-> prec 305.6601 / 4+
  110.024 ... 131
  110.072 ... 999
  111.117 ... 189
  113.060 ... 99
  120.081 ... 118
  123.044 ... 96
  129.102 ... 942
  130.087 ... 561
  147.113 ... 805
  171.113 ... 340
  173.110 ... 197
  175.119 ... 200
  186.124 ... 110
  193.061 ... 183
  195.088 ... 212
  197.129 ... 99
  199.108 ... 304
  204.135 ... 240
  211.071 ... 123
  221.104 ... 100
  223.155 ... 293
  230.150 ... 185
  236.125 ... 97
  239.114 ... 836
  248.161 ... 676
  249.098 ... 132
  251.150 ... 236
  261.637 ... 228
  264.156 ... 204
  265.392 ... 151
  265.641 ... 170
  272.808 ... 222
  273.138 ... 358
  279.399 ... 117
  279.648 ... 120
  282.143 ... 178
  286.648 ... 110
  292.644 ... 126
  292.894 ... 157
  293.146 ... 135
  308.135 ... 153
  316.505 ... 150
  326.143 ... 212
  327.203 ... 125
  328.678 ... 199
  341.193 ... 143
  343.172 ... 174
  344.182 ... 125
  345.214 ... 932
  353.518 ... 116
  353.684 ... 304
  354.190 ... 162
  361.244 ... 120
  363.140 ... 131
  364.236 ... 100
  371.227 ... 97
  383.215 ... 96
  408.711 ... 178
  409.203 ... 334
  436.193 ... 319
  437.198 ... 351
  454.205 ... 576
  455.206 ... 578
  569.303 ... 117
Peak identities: 147.113 [y1 +K], 204.135 [y2 +G], 341.193 [y3 +H], 569.303 [y5 +EV], 353.684 [y6++ +H], 236.125 [y6+++], 316.505 [y8+++ +LQ], 129.102 [y1-H2O], 130.087 [y1-NH3], 186.124 [y2-H2O], 408.711 [y7-H2O++], 409.203 [y7-NH3++], 110.072 [H immonium]
Best hit: NGTLQHEVHGK
ID confidence: 99%
Modifications: none | Formula: C51H82N18O17 | Monoisotopic mass: 1218.6105 Da | Mass error: +0.6 ppm | Explained intensity: 30% | Backbone bonds with an ion: 6 of 10 | Protein's organism: Burkholderia thailandensis | Order not fixed by the main ion series: N1-T3, L4-Q5, E7-V8

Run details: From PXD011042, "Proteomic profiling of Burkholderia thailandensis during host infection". Species in the dataset: Homo sapiens and Burkholderia thailandensis. The study applies BONCAT labelling (azidonorleucine incorporated through an engineered methionyl-tRNA synthetase, then biotin click chemistry and streptavidin enrichment) to Burkholderia thailandensis. It profiles the bacterial proteome during infection of A549 human lung epithelial cells and compares it with bacterial monoculture in LB. Input lysates and enriched eluates were analysed, with three biological replicates per condition for the quantitative comparison. The sample: extract: total lysate (input); fraction: gel band 10. Peptides were generated by digestion with trypsin. Which instrument? Q Exactive.